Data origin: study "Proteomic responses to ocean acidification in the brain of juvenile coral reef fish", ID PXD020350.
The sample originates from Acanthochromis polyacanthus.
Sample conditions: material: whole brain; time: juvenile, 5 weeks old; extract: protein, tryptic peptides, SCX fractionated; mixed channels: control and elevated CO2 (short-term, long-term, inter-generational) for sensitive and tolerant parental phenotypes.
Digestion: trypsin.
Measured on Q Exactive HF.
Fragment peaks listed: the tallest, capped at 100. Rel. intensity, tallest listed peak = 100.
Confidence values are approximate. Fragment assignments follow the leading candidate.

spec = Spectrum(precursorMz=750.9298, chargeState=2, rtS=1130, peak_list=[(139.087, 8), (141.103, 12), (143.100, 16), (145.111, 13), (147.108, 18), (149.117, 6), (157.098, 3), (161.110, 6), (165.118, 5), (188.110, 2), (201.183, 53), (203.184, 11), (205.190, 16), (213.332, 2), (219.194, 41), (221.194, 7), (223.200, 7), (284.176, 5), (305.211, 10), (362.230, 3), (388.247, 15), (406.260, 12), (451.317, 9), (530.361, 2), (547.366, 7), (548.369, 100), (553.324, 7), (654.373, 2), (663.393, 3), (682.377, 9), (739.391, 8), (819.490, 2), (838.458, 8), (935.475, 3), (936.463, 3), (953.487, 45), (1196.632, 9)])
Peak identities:
451.317,y1 +K[iTRAQ8plex]
548.369,y2 +P
663.393,y3 +D
819.490,y5 +GV
406.260,b1 +[iTRAQ8plex]-T
553.324,b2 +F
682.377,b3 +E
739.391,b4 +G
838.458,b5 +V
953.487,b6 +D
530.361,y2-18
935.475,b6-18
654.373,a3
157.098,internal GV
305.211,whole tag
Matches:
#1 [iTRAQ8plex]-TFEGVDPK[iTRAQ8plex], probability 0.99
PTMs: an iTRAQ 8-plex tag on the N-terminus and an iTRAQ 8-plex tag on K8; Precursor error: +0.4 ppm; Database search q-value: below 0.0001; Observed mass: 1499.845 Da; Residues the ladder does not order: none